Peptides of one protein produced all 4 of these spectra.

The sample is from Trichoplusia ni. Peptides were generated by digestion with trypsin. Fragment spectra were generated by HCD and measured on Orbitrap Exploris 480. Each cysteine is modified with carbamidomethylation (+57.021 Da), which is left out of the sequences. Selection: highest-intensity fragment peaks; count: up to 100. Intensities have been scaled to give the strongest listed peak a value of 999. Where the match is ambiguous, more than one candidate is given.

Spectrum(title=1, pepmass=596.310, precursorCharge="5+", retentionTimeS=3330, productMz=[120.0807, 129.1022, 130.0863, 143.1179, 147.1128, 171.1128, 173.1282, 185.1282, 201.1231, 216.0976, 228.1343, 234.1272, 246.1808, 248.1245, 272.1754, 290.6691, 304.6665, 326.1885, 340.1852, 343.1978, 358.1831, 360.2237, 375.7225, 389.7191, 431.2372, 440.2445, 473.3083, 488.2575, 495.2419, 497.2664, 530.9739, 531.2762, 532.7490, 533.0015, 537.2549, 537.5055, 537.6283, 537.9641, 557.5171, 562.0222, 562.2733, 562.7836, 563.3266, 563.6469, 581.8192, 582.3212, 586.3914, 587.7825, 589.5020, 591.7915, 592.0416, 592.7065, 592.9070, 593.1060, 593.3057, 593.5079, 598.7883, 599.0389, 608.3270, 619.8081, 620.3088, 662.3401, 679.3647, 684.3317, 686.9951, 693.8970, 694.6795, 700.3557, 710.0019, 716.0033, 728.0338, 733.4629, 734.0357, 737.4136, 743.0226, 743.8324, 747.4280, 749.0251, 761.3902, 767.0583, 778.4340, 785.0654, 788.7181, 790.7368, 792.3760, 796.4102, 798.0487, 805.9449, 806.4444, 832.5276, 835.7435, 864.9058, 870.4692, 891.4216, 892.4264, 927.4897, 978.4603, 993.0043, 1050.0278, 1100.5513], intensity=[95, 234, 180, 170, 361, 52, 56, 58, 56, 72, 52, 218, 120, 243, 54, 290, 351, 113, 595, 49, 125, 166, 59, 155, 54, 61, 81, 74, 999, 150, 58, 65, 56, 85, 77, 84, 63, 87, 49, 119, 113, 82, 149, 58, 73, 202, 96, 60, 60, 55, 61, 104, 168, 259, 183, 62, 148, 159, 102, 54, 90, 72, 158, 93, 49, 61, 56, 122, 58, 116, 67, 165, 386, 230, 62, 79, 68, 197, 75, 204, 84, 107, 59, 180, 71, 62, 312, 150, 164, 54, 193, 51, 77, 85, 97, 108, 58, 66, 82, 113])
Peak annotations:
147.1128,y1 +K
246.1808,y2 +V
360.2237,y3 +N
473.3083,y4 +I
586.3914,y5 +L
733.4629,y6 +F
832.5276,y7 +V
693.8970,y12++
737.4136,y13++ +S
805.9449,y14++ +H
537.6283,y14+++
870.4692,y15++ +E
927.4897,y16++ +N
993.0043,y17++ +M
662.3401,y17+++
1050.0278,y18++ +N
700.3557,y18+++
1100.5513,y19++ +T
734.0357,y19+++
767.0583,y20+++ +V
790.7368,y21+++ +A
358.1831,b3 +SNR
495.2419,b4 +H
248.1245,b4++
608.3270,b5 +I
304.6665,b5++
679.3647,b6 +A
340.1852,b6++
778.4340,b7 +V
389.7191,b7++
440.2445,b8++ +T
497.2664,b9++ +N
562.7836,b10++ +M
619.8081,b11++ +N
684.3317,b12++ +E
686.9951,b18+++
716.0033,b19+++ +S
749.0251,b20+++ +V
798.0487,b21+++ +F
835.7435,b22+++ +L
129.1022,y1-H2O
130.0863,y1-NH3
343.1978,y3-NH3
563.3266,y10-H2O++
431.2372,b8-H2O++
488.2575,b9-H2O++
592.7065,precursor-H2O^5
592.9070,precursor-NH3^5
143.1179,int. AV-CO
171.1128,int. AV
173.1282,int. VT-CO
185.1282,int. IA
201.1231,int. VT
216.0976,int. TN
228.1343,int. IN
120.0807,immonium F
537.9641,y14+++ 13C
593.1060,precursor-NH3^5 13C
593.3057,precursor-NH3^5 13C2
593.5079,precursor-NH3^5 13C3
806.4444,y14++ 13C
Suggested sequence: SNRHIAVTNMNEHSSRSHSVFLINVK
Conf.: 99%

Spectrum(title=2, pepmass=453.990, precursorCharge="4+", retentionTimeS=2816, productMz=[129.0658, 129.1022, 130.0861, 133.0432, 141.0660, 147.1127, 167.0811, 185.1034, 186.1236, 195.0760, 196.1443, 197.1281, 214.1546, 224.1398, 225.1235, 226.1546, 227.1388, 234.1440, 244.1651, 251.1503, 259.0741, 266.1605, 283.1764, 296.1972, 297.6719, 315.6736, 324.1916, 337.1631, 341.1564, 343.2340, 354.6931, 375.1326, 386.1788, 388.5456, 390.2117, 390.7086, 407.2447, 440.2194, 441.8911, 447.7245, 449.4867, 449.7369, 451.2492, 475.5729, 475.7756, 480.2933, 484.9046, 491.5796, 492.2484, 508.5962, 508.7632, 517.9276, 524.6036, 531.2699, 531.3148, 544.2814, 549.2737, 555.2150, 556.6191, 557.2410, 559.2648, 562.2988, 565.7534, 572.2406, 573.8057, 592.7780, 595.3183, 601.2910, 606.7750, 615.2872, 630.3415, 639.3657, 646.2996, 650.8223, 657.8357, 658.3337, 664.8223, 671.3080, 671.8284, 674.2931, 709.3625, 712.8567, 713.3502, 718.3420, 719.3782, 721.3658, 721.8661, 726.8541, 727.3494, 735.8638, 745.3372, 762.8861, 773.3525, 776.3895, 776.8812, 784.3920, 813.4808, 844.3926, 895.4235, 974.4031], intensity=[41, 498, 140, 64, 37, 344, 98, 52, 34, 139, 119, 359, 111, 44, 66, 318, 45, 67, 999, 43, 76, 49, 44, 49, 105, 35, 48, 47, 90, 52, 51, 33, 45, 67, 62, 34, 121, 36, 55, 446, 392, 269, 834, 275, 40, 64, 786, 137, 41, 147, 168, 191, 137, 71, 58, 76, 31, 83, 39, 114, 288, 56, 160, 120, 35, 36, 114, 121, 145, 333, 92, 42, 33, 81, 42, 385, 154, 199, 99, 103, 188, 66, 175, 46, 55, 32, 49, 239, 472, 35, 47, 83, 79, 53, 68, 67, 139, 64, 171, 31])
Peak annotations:
147.1127,y1 +K
244.1651,y2 +P
343.2340,y3 +V
451.2492,y7++
508.7632,y8++ +D
544.2814,y9++ +A
491.5796,y12+++ +RDN
524.6036,y13+++ +V
562.2988,y14+++ +L
735.8638,b12++
129.1022,y1-H2O
130.0861,y1-NH3
226.1546,y2-H2O
227.1388,y2-NH3
224.1398,b2-H2O
225.1235,b2-NH3
324.1916,b3-NH3
480.2933,b4-NH3
595.3183,b5-NH3
297.6719,b5-H2O++
709.3625,b6-NH3
354.6931,b6-H2O++
390.2117,b7-H2O++
895.4235,b8-NH3
447.7245,b8-H2O++
726.8541,b12-H2O++
727.3494,b12-NH3++
776.3895,b13-H2O++
776.8812,b13-NH3++
214.1546,a2
449.4867,precursor-H2O++++
449.7369,precursor-NH3++++
197.1281,int. VP
386.1788,int. RDN
559.2648,int. LRCE
133.0432,immonium C(cam)
Suggested sequence: QLVRDNADLRCEVPK
Conf.: 99%

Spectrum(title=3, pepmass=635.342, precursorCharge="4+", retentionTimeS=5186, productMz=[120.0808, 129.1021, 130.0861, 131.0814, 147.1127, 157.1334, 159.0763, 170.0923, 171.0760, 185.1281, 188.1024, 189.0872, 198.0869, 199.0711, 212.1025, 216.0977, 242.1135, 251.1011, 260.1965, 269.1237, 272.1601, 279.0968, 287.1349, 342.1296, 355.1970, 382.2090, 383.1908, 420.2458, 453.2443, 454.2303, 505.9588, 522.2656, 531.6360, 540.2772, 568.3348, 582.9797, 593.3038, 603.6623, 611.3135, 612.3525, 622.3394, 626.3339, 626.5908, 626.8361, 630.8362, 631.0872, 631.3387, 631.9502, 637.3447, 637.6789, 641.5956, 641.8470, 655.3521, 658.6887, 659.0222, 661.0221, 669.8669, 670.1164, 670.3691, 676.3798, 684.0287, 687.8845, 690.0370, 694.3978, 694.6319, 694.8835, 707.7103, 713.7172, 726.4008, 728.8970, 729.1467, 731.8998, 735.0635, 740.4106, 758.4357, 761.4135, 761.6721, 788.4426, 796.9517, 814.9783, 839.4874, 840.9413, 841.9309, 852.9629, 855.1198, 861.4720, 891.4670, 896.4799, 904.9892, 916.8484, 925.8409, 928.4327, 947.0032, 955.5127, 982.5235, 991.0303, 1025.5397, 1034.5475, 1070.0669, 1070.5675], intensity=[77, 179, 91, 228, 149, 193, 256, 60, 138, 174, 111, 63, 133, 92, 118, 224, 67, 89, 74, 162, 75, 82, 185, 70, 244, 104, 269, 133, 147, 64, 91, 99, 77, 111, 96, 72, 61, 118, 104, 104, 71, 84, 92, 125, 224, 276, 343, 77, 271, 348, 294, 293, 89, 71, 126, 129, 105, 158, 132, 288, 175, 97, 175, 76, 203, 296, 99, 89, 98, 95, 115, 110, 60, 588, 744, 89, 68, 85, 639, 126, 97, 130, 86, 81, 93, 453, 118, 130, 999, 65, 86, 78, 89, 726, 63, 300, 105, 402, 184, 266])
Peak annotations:
147.1127,y1 +K
568.3348,y4 +HQR
726.4008,y6 +SA
839.4874,y7 +L
420.2458,y7++
612.3525,y10++ +LRD
676.3798,y11++ +Q
740.4106,y12++ +Q
796.9517,y13++ +L
531.6360,y13+++
861.4720,y14++ +E
904.9892,y15++ +S
603.6623,y15+++
955.5127,y16++ +T
637.3447,y16+++
991.0303,y17++ +A
661.0221,y17+++
1034.5475,y18++ +S
690.0370,y18+++
1070.0669,y19++ +A
713.7172,y19+++
216.0977,b2 +QS
287.1349,b3 +A
129.1021,y1-H2O
130.0861,y1-NH3
622.3394,y5-NH3
731.8998,y12-NH3++
788.4426,y13-NH3++
852.9629,y14-NH3++
896.4799,y15-NH3++
947.0032,y16-NH3++
982.5235,y17-NH3++
1025.5397,y18-H2O++
198.0869,b2-H2O
199.0711,b2-NH3
269.1237,b3-H2O
382.2090,b4-H2O
383.1908,b4-NH3
453.2443,b5-H2O
454.2303,b5-NH3
540.2772,b6-H2O
611.3135,b7-H2O
928.4327,b10-H2O
188.1024,a2
630.8362,precursor-H2O++++
631.0872,precursor-NH3++++
131.0814,int. SA-CO
157.1334,int. AL-CO
159.0763,int. SA
171.0760,int. TS-H2O
185.1281,int. AL
189.0872,int. TS
272.1601,int. SAL
631.3387,precursor-NH3++++ 13C
637.6789,y16+++ 13C
1070.5675,y19++ 13C
Suggested sequence: QSALASATSELQQLRDLSAHQRK
Conf.: 99%

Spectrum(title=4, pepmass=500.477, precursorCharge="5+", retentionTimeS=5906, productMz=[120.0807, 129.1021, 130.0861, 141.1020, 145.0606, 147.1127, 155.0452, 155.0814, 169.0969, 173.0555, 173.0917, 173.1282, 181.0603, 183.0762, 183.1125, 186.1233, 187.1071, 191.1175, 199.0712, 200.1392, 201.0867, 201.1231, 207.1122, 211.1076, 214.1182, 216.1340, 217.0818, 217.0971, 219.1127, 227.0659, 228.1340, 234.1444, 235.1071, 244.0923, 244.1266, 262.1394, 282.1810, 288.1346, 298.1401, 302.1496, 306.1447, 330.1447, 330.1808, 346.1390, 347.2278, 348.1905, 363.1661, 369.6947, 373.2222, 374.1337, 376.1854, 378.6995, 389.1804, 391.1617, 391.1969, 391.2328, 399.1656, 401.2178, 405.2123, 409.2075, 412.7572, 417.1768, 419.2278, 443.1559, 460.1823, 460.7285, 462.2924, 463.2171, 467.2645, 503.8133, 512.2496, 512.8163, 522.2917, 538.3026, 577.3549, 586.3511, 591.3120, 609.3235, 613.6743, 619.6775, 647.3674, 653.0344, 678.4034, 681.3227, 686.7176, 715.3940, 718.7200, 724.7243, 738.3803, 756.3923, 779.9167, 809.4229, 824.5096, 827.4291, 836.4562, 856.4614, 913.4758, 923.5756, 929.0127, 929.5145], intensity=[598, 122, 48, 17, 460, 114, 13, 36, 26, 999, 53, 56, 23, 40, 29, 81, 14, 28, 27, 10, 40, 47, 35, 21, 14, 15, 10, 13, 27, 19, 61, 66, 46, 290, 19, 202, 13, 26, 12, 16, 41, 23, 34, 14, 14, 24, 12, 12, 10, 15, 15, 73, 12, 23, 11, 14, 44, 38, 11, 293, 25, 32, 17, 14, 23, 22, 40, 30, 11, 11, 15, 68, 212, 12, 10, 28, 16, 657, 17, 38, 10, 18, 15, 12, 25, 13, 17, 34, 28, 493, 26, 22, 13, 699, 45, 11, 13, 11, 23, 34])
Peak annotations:
147.1127,y1 +K
234.1444,y2 +S
347.2278,y3 +I
824.5096,y7
412.7572,y7++
923.5756,y8 +V
462.2924,y8++
512.8163,y9++ +T
586.3511,y10++ +F
391.2328,y10+++
715.3940,y12++ +EE
779.9167,y13++ +E
836.4562,y14++ +L
929.0127,y16++ +GK
619.6775,y16+++
724.7243,y19+++ +DTV
228.1340,b2 +LN
129.1021,y1-H2O
130.0861,y1-NH3
216.1340,y2-H2O
467.2645,y4-NH3
503.8133,y9-H2O++
211.1076,b2-NH3
591.3120,b11-NH3++
200.1392,a2
120.0807,immonium F
929.5145,y16++ 13C
Suggested sequence: LNVDTVGKLEEEFTVARLHISK
Conf.: 99%

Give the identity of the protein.
Kinesin-like protein (LOC113504608, A0A7E5WR31).

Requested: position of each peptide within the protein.
SNRHIAVTNMNEHSSRSHSVFLINVK (195-220), QSALASATSELQQLRDLSAHQRK (531-553), LNVDTVGKLEEEFTVARLHISK (582-603), QLVRDNADLRCEVPK (853-867).

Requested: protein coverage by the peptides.
86 out of 966 residues (9%).